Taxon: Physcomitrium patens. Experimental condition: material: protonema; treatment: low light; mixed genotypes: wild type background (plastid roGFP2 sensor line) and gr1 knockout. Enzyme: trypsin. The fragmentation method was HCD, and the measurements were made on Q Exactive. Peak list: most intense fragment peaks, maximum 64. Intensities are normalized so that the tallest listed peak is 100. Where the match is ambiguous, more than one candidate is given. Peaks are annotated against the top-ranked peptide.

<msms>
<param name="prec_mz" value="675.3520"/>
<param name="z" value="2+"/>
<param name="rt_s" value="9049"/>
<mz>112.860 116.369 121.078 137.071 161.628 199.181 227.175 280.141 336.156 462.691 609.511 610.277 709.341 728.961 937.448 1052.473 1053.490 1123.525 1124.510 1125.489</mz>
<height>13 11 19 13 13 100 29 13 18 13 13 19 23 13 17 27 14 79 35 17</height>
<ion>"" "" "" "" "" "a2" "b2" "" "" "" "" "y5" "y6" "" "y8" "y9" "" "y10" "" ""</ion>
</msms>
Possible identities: {"LIADEVVC[+57.0215]AFGR": "strong, 90%"}
Modified residues: carbamidomethylation on C8
Theoretical neutral mass: 1348.6809 Da
Precursor mass error: +6.3 ppm
Matched intensity: 59%
Cleavages seen: 5 of 11
Protein: Uncharacterized protein (LOC112285886, A0A2K1LAP2)
Position in protein: 286-297
Taxon: Physcomitrium patens
Termini: one end was not made by the enzyme